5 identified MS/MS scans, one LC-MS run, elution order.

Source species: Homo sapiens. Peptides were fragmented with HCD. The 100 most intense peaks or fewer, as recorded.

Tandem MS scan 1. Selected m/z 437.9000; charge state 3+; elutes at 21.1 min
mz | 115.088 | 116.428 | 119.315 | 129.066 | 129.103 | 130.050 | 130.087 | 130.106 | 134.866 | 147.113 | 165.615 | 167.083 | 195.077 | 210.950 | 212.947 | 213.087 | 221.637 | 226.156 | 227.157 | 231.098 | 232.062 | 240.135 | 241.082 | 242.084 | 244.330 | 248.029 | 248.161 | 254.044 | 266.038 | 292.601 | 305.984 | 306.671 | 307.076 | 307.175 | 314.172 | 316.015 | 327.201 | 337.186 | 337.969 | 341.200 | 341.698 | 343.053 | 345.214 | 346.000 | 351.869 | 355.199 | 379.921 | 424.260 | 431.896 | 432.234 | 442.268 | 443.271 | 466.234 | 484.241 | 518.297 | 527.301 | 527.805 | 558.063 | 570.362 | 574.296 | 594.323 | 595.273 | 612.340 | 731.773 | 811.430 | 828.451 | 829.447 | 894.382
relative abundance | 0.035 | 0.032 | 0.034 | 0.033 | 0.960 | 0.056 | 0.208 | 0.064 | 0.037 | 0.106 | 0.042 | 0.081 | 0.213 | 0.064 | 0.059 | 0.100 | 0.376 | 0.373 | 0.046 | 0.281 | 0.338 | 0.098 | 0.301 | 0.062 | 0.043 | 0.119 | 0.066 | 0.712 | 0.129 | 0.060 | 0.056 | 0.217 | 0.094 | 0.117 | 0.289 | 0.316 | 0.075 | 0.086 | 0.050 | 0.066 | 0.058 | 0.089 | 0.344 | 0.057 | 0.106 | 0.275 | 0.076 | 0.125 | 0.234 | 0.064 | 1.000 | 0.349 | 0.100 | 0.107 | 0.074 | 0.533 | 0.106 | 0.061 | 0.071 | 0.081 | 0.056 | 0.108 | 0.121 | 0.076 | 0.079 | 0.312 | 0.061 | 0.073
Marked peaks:
- 442.268: y_4
- 129.103: y_1-H2O
- 527.301: y_9++
- 221.637: y_4++
- 226.156: internal-PK
- 443.271: y_4 M+1
- 345.214: y_3
- 828.451: y_7
- 241.082: b_2-H2O
- 231.098: a_2
- 355.199: internal-EPK
- 431.896: p-H2O+++
- 130.087: y_1-NH3
- 424.260: y_4-H2O
- 612.340: internal-PKEEK
- 595.273: b_5-H2O
- 484.241: b_4
- 351.869: y_9+++
- 527.805: y_9++ M+1
- 147.113: y_1
- 466.234: b_4-H2O
- 337.186: internal-EPK-H2O
- 811.430: y_7-NH3
- 327.201: y_3-H2O
- 518.297: y_9-H2O++
- 570.362: y_5
- 341.200: y_6-H2O++
- 248.161: y_2
- 130.106: y_1-H2O M+1
- 432.234: p-H2O+++ M+1
- 242.084: b_2-H2O M+1
- 341.698: y_6-H2O++ M+1
- 227.157: internal-PK M+1
Potential peptides:
#1 EEPKEEKPPTK [99%]
Error: +4.9 ppm | Matched intensity: 64% | Cleavages seen: 7 of 10 | Source protein: X antigen family member 2 (XAGE2, Q96GT9) | Observed mass: 1310.678 Da

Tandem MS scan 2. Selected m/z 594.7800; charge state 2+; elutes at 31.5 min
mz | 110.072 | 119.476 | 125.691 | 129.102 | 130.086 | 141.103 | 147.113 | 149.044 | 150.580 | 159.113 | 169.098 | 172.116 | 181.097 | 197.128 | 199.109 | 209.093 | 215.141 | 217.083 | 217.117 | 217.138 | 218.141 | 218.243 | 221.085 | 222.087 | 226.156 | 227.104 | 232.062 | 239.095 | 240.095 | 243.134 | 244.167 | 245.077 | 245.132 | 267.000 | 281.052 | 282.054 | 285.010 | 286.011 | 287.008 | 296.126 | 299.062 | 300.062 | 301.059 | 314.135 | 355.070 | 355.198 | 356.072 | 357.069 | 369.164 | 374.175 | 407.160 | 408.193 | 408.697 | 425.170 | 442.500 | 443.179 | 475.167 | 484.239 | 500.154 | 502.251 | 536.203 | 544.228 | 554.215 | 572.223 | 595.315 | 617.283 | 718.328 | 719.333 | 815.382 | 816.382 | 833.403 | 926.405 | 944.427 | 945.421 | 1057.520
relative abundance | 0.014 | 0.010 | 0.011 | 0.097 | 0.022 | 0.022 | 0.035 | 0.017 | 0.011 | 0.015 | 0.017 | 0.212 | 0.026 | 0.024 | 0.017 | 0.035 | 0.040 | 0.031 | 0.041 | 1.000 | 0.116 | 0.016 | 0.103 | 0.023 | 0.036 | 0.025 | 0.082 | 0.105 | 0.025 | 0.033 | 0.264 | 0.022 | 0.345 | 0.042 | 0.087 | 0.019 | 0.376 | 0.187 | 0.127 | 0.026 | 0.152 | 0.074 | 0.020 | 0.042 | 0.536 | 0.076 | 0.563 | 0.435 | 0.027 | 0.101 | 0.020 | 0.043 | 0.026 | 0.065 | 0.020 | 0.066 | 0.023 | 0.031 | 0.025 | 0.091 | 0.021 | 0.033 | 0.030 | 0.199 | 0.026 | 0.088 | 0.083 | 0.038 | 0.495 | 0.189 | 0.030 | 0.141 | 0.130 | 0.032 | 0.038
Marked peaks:
- 217.138: a_2
- 815.382: y_7
- 245.132: b_2
- 244.167: y_2
- 572.223: internal-PTDEE
- 816.382: y_7 M+1
- 926.405: y_8-H2O
- 944.427: y_8
- 218.141: a_2 M+1
- 374.175: b_3
- 129.102: y_1-H2O
- 502.251: y_4
- 617.283: y_5
- 718.328: y_6
- 355.198: y_3-H2O
- 443.179: internal-EPTD
- 408.193: y_7++
- 314.135: internal-PTD
- 215.141: internal-LE-CO
- 719.333: y_6 M+1
- 1057.520: y_9
- 226.156: y_2-H2O
- 147.113: y_1
- 209.093: internal-EP-H2O
- 243.134: internal-LE
- 217.083: internal-TD
- 484.239: y_4-H2O
- 296.126: internal-PTD-H2O
- 408.697: y_7++ M+1
- 181.097: internal-PT-H2O
- 227.104: internal-EP
- 475.167: internal-TDEE
- 245.077: internal-DE
- 130.086: y_1-NH3
- 199.109: internal-PT
Potential peptides:
#1 MLEPTDEEPK [99%]
Error: +6.3 ppm | Matched intensity: 52% | Cleavages seen: 8 of 9 | Source protein: X antigen family member 2 (XAGE2, Q96GT9) | Observed mass: 1187.545 Da

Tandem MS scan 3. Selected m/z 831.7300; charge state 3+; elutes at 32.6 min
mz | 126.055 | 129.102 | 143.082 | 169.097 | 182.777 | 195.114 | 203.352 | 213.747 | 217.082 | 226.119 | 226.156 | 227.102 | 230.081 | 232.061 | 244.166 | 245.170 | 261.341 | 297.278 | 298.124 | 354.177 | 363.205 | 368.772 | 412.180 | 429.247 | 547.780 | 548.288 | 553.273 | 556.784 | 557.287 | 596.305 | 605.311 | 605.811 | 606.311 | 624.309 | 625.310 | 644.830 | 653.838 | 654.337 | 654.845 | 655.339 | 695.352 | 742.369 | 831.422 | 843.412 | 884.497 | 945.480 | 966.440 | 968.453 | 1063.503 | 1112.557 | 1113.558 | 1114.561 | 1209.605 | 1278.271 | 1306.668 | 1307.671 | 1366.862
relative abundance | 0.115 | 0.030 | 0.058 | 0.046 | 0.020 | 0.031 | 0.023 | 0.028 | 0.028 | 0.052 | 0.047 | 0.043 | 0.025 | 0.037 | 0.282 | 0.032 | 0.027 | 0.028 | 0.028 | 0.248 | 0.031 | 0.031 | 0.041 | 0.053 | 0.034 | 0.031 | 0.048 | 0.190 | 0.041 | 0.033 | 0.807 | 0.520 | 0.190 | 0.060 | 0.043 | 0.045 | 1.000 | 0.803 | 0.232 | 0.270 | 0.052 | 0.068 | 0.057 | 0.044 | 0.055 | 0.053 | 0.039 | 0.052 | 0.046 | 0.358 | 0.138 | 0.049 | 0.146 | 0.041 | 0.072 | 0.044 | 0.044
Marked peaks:
- 653.838: y_13++
- 605.311: y_12++
- 654.337: y_13++ M+1
- 605.811: y_12++ M+1
- 1112.557: y_11
- 244.166: y_2
- 354.177: internal-PGAQ
- 654.845: y_13++ M+2
- 556.784: y_11++
- 606.311: y_12++ M+2
- 1209.605: y_12
- 1113.558: y_11 M+1
- 1306.668: y_13
- 742.369: y_7
- 143.082: internal-AA
- 429.247: y_4
- 226.119: internal-QP
- 1114.561: y_11 M+2
- 226.156: y_2-H2O
- 169.097: internal-PA
- 644.830: y_13-H2O++
- 843.412: y_8
- 1307.671: y_13 M+1
- 227.102: internal-EP
- 557.287: y_11++ M+1
- 412.180: internal-PEGQ
- 547.780: y_11-H2O++
- 596.305: y_12-H2O++
- 245.170: y_2 M+1
- 363.205: internal-PPPA
- 195.114: internal-PP
- 129.102: y_1-H2O
- 217.082: internal-SE
- 298.124: b_3-H2O
Potential peptides:
#1 SMPGAQGAAAAGSEPPPATTSPEGQPK selected as M+1 [85%]
Matched intensity: 83% | Cleavages seen: 7 of 26 | Source protein: Histone-lysine N-methyltransferase EHMT2 (EHMT2, Q96KQ7) | Observed mass: 2492.168 Da (M+1 peak)

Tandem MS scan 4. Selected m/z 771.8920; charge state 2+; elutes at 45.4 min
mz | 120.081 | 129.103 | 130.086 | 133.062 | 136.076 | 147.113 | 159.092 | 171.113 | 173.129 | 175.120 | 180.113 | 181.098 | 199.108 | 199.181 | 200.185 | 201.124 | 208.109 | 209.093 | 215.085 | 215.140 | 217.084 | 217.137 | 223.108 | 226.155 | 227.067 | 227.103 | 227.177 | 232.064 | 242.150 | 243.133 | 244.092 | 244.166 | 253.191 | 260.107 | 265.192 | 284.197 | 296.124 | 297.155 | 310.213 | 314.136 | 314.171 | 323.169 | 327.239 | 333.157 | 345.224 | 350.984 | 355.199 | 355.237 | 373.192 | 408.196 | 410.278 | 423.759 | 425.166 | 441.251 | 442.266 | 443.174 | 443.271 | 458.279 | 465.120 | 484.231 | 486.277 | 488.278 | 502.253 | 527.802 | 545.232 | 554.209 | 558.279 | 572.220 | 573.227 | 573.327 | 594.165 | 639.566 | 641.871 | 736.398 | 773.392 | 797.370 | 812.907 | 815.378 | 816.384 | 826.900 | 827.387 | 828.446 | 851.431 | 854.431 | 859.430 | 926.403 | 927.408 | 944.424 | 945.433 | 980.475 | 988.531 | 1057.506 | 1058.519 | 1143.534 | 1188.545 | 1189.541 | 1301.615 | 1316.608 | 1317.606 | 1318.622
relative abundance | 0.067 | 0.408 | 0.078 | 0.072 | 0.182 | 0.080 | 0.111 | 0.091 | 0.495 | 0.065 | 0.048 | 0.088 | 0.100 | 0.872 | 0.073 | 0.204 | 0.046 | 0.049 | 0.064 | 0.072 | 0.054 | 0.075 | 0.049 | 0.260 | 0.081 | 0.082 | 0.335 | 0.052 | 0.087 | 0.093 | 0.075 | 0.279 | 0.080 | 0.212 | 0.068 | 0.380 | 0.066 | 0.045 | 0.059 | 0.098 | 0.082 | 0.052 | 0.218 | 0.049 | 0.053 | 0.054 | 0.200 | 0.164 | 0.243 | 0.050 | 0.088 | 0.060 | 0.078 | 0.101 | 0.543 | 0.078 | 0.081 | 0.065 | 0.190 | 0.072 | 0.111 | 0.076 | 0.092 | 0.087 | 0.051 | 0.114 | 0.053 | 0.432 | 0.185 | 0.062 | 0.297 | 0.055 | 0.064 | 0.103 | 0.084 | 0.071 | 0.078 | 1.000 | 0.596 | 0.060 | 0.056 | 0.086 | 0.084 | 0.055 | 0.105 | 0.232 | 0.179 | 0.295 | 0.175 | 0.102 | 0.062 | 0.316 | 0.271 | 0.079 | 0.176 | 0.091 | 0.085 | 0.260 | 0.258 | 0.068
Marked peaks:
- 815.378: y_7
- 199.181: a_2
- 816.384: y_7 M+1
- 572.220: internal-PTDEE
- 129.103: y_1-H2O
- 284.197: b_3
- 227.177: b_2
- 1057.506: y_9
- 944.424: y_8
- 244.166: y_2
- 226.155: y_2-H2O
- 1316.608: y_12
- 1317.606: y_12 M+1
- 373.192: internal-IGAM
- 926.403: y_8-H2O
- 327.239: a_4
- 260.107: internal-GAM
- 355.199: y_3-H2O
- 573.227: internal-PTDEE M+1
- 927.408: y_8-H2O M+1
- 1188.545: y_10
- 945.433: y_8 M+1
- 355.237: b_4
- 486.277: b_5
- 314.136: internal-PTD
- 502.253: y_4
- 1189.541: y_10 M+1
- 242.150: internal-IGA
- 147.113: y_1
- 130.086: y_1-NH3
- 200.185: a_2 M+1
- 797.370: y_7-H2O
- 296.124: internal-PTD-H2O
- 458.279: a_5
- 408.196: y_7++
Potential peptides:
#1 LIGAMLEPTDEEPK [99%]
Error: +3.1 ppm | Matched intensity: 57% | Cleavages seen: 9 of 13 | Source protein: X antigen family member 2 (XAGE2, Q96GT9) | Observed mass: 1541.769 Da

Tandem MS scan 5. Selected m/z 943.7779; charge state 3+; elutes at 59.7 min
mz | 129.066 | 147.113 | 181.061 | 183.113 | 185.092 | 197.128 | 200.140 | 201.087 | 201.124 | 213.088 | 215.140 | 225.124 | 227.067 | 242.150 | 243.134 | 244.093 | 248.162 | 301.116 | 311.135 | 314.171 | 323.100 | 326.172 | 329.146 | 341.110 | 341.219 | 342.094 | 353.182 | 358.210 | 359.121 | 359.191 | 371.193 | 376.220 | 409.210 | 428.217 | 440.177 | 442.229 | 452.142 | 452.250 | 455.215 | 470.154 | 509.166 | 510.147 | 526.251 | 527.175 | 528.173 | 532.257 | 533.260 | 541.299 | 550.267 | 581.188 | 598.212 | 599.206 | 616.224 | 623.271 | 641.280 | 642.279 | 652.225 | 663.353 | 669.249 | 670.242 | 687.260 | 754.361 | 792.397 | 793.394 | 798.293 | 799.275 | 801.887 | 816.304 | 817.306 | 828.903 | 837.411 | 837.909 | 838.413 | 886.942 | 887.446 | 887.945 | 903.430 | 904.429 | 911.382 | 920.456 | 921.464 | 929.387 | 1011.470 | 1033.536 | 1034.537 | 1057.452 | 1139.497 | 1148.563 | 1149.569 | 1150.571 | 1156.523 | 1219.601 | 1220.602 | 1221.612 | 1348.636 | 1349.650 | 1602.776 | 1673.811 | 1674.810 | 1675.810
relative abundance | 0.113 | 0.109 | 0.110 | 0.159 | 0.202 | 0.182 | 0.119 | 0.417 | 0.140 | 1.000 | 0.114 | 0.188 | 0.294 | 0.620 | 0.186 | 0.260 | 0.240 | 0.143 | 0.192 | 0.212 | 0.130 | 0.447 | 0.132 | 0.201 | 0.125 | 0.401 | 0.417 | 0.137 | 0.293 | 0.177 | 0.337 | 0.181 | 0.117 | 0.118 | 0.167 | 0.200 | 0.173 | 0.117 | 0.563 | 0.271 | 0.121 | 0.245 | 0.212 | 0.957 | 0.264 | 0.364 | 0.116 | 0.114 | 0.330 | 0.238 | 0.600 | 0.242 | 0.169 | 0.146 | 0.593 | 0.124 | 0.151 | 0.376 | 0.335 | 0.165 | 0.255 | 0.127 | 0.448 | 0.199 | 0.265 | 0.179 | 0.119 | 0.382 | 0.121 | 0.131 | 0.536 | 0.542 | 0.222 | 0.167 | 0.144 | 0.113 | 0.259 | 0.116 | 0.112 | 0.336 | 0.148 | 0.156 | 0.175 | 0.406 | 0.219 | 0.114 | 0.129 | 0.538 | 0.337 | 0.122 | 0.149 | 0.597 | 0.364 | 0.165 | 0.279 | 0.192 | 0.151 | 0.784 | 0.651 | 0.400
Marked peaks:
- 213.088: internal-PN[Deamidated]
- 527.175: b_5-H2O
- 1673.811: y_15
- 1674.810: y_15 M+1
- 242.150: internal-IQ
- 598.212: b_6-H2O
- 1219.601: y_11
- 455.215: internal-PN[Deamidated]LE
- 837.909: y_15++ M+1
- 1148.563: y_10
- 837.411: y_15++
- 792.397: y_7
- 326.172: internal-PN[Deamidated]L
- 201.087: internal-AE
- 353.182: internal-EIQ-H2O
- 1033.536: y_9
- 342.094: b_3-H2O
- 1675.810: y_15 M+2
- 816.304: b_8
- 663.353: y_6
- 1220.602: y_11 M+1
- 1149.569: y_10 M+1
- 371.193: internal-EIQ
- 920.456: y_8
- 669.249: b_7-H2O
- 227.067: b_2-H2O
- 1348.636: y_12
- 470.154: b_4-H2O
- 798.293: b_8-H2O
- 528.173: b_5-H2O M+1
- 244.093: internal-DQ
- 903.430: y_8-NH3
- 687.260: b_7
- 599.206: b_6-NH3
- 248.162: y_2
- 838.413: y_15++ M+2
- 1034.537: y_9 M+1
- 314.171: internal-AEI
- 526.251: internal-PN[Deamidated]LEA
- 185.092: internal-PN[Deamidated]-CO
- 442.229: internal-AEIQ
- 793.394: y_7 M+1
- 1349.650: y_12 M+1
- 225.124: internal-EI-H2O
- 243.134: internal-EI
- 197.128: internal-VP
- 799.275: b_8-NH3
- 616.224: b_6
- 886.942: y_16++
- 670.242: b_7-NH3
- 1221.612: y_11 M+2
- 183.113: internal-LS-H2O
- 929.387: b_9
- 1156.523: b_11
- 921.464: y_8 M+1
- 887.446: y_16++ M+1
- 201.124: internal-LS
- 329.146: internal-GAAE
- 828.903: y_15-NH3++
- 1139.497: b_11-NH3
- 341.219: internal-IQV
- 1150.571: y_10 M+2
- 817.306: b_8 M+1
- 904.429: y_8-NH3 M+1
- 1057.452: b_10
- 215.140: internal-EI-CO
- 129.066: internal-GA
- 887.945: y_16++ M+2
- 911.382: b_9-H2O
Potential peptides:
#1 EDDQGAAEIQVPN[Deamidated]LEADLQELSQSKT [85%]
Error: -2.9 ppm | Matched intensity: 79% | Cleavages seen: 14 of 25 | Source protein: X antigen family member 5 (XAGE5, Q8WWM1) | Observed mass: 2828.312 Da